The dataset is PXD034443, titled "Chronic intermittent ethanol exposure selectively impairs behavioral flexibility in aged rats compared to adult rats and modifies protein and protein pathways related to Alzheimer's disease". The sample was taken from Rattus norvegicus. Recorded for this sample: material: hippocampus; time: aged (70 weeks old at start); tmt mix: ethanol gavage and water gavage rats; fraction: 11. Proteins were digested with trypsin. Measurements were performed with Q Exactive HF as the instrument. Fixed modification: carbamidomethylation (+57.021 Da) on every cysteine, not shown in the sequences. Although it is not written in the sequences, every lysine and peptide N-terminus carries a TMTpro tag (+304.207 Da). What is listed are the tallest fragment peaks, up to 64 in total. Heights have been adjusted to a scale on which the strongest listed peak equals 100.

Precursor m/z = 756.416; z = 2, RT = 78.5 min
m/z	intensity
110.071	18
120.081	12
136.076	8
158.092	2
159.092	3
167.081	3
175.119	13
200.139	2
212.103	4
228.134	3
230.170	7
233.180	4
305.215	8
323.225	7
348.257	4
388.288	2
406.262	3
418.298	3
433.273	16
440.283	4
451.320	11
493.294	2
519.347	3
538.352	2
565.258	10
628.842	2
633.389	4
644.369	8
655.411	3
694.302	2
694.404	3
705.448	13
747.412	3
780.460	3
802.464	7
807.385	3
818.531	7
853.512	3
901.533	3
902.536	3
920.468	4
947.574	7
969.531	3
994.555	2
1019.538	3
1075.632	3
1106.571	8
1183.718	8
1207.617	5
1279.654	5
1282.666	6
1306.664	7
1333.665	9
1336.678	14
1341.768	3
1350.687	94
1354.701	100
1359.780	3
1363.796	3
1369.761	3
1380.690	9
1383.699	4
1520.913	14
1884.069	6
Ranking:
1. TSVLLEQMMR (0.99)
Modified residues: only the fixed ones; Share of listed intensity explained: 17%; Cleavages seen: 8 of 9; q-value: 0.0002; Protein: UPF2, regulator of nonsense mediated mRNA decay (Upf2, A0ABK0L3P4); Species: Rattus norvegicus; Neutral mass: 1510.817 Da
Assignments: 158.092 [y1-NH3], 175.119 [y1], 305.215 [cleaved tag], 406.262 [b1], 493.294 [b2], 565.258 [y4], 694.302 [y5], 705.448 [b4], 747.412 [precursor-H2O 2+], 807.385 [y6], 818.531 [b5], 920.468 [y7], 947.574 [b6], 1019.538 [y8], 1075.632 [b7], 1106.571 [y9]